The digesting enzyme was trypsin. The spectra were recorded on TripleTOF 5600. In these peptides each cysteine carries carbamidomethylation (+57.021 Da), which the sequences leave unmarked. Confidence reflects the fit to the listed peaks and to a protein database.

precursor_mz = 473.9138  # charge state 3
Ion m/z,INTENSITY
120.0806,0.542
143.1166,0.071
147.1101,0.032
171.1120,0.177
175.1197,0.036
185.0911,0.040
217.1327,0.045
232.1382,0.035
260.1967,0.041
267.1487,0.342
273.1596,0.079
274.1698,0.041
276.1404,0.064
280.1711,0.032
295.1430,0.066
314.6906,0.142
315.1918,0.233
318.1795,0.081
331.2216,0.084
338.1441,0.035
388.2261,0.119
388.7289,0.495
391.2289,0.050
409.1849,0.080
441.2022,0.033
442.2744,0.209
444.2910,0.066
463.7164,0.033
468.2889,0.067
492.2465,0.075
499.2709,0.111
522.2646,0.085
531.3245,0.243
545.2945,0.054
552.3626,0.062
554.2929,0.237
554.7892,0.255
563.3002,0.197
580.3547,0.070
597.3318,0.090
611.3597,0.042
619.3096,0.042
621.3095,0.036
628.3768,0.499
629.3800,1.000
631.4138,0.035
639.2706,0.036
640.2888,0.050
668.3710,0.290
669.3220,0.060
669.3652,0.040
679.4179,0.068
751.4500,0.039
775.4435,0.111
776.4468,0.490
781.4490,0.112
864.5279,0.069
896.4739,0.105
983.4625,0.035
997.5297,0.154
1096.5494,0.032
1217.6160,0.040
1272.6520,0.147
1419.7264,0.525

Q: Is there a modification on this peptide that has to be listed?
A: No, none to report.

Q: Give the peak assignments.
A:
imm F	120.0806
precursor	1419.7264
a2	267.1487
y6	668.3710
y10-NH3++	554.7892
y10-H2O++	554.2929
y10++	563.3002
y9	997.5297
y11	1272.6520
y7	781.4490
y9++	499.2709
y8	896.4739
y5	597.3318
y4	468.2889
b2	295.1430
y7++	391.2289
y2	260.1967
b5	639.2706
internal AEH	338.1441
y1	147.1101

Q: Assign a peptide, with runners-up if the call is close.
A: FFQTDIAEHALK
Estimated probability: 99%

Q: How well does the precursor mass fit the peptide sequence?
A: The mass error is +0.1 ppm, as the calculated m/z is 473.9137.

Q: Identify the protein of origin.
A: Arginine-hydroxylase NDUFAF5, mitochondrial (A0A480VD98), residues 115 to 126; number of other genes with the same peptide: 4.

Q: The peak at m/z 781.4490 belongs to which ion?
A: The ion observed at m/z 781.4490 is y7. It represents the last 7 residues (IAEHALK), charge 1+.